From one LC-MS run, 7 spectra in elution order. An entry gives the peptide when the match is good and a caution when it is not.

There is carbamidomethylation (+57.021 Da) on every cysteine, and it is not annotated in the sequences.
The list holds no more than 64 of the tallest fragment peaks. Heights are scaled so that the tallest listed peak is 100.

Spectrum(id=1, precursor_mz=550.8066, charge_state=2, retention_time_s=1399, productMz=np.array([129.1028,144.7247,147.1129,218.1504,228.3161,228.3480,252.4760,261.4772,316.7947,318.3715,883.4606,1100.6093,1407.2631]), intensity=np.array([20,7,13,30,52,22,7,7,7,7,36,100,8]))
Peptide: RAAQIVEDAK
Probability correct: 60%
Identified fragments: 1100.6093 -> precursor | 883.4606 -> b(8) | 218.1504 -> y(2) | 129.1028 -> y(1)-H2O | 147.1129 -> y(1)

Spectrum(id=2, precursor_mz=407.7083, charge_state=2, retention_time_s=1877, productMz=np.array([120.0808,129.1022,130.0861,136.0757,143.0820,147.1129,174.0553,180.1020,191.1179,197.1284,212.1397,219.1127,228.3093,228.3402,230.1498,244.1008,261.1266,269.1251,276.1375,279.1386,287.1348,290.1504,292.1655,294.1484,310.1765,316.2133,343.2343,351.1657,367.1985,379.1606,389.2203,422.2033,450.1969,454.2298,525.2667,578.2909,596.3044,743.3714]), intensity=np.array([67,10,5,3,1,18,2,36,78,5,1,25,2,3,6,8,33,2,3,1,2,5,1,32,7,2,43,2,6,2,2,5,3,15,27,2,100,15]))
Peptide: AFAASGYK
Probability correct: 99%
Identified fragments: 596.3044 -> y(6) | 191.1179 -> a(2) | 120.0808 -> immonium F | 525.2667 -> y(5) | 219.1127 -> b(2) | 147.1129 -> y(1) | 454.2298 -> y(4) | 743.3714 -> y(7) | 129.1022 -> y(1)-H2O | 310.1765 -> y(2) | 367.1985 -> y(3) | 130.0861 -> y(1)-NH3 | 290.1504 -> b(3) | 136.0757 -> immonium Y | 379.1606 -> int. ASGY | 287.1348 -> int. AASG | 578.2909 -> y(6)-H2O | 143.0820 -> int. AA | 292.1655 -> y(2)-H2O

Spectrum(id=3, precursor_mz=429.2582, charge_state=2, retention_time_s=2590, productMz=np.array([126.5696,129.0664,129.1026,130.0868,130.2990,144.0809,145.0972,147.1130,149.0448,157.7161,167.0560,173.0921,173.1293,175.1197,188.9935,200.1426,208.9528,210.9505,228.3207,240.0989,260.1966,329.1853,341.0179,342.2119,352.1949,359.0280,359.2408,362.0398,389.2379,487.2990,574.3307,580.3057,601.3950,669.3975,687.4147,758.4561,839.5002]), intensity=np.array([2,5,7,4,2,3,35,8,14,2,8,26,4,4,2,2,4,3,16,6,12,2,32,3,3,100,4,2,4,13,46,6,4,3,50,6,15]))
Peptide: QQIVELK
Probability correct: 90%
Identified fragments: 260.1966 -> y(2) | 147.1130 -> y(1) | 129.1026 -> y(1)-H2O | 240.0989 -> b(2)-NH3 | 580.3057 -> b(5)-H2O | 601.3950 -> y(5) | 130.0868 -> y(1)-NH3 | 389.2379 -> y(3) | 342.2119 -> a(3) | 352.1949 -> b(3)-H2O

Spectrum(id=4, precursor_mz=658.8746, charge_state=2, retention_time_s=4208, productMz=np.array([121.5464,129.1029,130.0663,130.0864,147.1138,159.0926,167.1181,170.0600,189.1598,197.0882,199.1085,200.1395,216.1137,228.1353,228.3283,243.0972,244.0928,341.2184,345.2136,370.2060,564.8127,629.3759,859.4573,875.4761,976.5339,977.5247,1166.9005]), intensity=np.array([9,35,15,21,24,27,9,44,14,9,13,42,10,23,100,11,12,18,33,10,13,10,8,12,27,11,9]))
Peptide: NLLTGAASETIVK
Probability correct: 90%
Identified fragments: 200.1395 -> a(2) | 129.1029 -> y(1)-H2O | 976.5339 -> y(10) | 147.1138 -> y(1) | 228.1353 -> b(2) | 130.0864 -> y(1)-NH3 | 341.2184 -> b(3) | 875.4761 -> y(9)

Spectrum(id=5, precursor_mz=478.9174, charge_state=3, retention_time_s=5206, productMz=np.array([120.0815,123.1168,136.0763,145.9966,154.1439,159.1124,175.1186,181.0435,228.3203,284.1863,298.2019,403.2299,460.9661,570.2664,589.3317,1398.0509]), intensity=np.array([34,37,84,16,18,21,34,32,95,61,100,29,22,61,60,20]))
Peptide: HDGLFLYSVLDR
Probability correct: 90%
Identified fragments: 136.0763 -> immonium Y | 570.2664 -> b(5) | 589.3317 -> y(5) | 175.1186 -> y(1) | 120.0815 -> immonium F | 403.2299 -> y(3)

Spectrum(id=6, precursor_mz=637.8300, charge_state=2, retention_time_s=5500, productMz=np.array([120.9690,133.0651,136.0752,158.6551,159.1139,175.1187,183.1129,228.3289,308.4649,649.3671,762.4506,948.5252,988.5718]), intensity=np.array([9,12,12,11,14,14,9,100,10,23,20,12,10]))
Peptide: NPDWLFVLDR
Probability correct: 90%
Identified fragments: 649.3671 -> y(5) | 762.4506 -> y(6) | 175.1187 -> y(1) | 948.5252 -> y(7)

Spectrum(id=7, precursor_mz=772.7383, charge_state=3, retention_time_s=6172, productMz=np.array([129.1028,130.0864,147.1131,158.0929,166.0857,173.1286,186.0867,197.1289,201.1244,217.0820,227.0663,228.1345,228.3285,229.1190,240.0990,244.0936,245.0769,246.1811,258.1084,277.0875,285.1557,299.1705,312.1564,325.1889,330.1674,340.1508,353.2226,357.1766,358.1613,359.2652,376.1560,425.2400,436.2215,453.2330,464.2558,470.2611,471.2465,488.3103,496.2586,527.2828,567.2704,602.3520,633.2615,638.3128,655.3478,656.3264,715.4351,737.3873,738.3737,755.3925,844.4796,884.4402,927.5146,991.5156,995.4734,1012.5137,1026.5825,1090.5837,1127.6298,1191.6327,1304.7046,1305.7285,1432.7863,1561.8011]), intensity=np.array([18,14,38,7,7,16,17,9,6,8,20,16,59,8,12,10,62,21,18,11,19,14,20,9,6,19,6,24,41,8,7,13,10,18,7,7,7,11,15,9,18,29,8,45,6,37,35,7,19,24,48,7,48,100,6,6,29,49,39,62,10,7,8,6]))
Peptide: EDILNAVEQLTVM[+15.9949]ELNELVK
Probability correct: 99%
Identified fragments: 991.5156 -> y(8) | 245.0769 -> b(2) | 1191.6327 -> y(10) | 1090.5837 -> y(9) | 927.5146 -> y(8)-CH4SO | 844.4796 -> y(7) | 638.3128 -> b(6)-H2O | 358.1613 -> b(3) | 1127.6298 -> y(10)-CH4SO | 147.1131 -> y(1) | 656.3264 -> b(6) | 715.4351 -> y(6) | 602.3520 -> y(5) | 1026.5825 -> y(9)-CH4SO | 357.1766 -> int. VEQ | 755.3925 -> b(7) | 246.1811 -> y(2) | 227.0663 -> b(2)-H2O | 738.3737 -> b(7)-NH3 | 340.1508 -> b(3)-H2O | 285.1557 -> int. NAV | 453.2330 -> b(4)-H2O | 129.1028 -> y(1)-H2O | 258.1084 -> int. EQ | 186.0867 -> int. NA | 173.1286 -> int. TV-CO | 228.1345 -> int. LN | 496.2586 -> y(8)(2+) | 130.0864 -> y(1)-NH3 | 299.1705 -> int. LNA | 240.0990 -> int. EQ-H2O | 277.0875 -> int. M[+15.9949]E | 488.3103 -> y(4) | 244.0936 -> int. NE | 1304.7046 -> y(11) | 229.1190 -> int. DI | 1432.7863 -> y(12) | 359.2652 -> y(3) | 217.0820 -> a(2) | 471.2465 -> b(4) | 884.4402 -> b(8) | 737.3873 -> b(7)-H2O | 376.1560 -> int. VM[+15.9949]E | 470.2611 -> int. VEQL | 158.0929 -> int. NA-CO | 995.4734 -> b(9)-NH3 | 201.1244 -> int. TV | 1561.8011 -> y(13) | 330.1674 -> a(3)

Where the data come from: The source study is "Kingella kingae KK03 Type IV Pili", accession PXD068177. In terms of species, the sample is from Kingella kingae PYKK081. Pili sheared from plate-grown bacteria, ultracentrifuged and ammonium sulfate precipitated; PreOmics iST in-solution LysC/trypsin digestion; nano UPLC on Orbitrap Exploris 480, data-dependent acquisition; MaxQuant search. Sample conditions: strain: KK03; genotype: wild type; material: purified type IV pili; medium: chocolate agar. The peptides come from proteins digested with trypsin. Analysis was carried out on Orbitrap Exploris 480.